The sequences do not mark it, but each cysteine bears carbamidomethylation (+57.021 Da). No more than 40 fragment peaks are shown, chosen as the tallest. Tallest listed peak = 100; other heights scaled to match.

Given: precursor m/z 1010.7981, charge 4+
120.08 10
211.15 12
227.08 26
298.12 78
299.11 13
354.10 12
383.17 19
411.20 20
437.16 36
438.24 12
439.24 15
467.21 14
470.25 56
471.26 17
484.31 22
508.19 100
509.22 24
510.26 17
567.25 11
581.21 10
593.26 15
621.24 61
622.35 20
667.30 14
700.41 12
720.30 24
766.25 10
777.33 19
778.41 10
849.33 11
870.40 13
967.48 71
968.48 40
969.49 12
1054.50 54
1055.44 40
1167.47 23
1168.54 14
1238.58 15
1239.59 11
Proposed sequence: unknown
Precursor neutral mass: 4039.163 Da

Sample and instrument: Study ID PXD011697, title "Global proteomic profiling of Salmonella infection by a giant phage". Origin (species): Salmonella phage SPN3US. The sample: material: cells; medium: M9CA medium with glucose. Peptides were produced with trypsin as the protease. Acquisition instrument: Orbitrap Fusion Lumos. The fragment scans are low resolution (about ±0.5 m/z).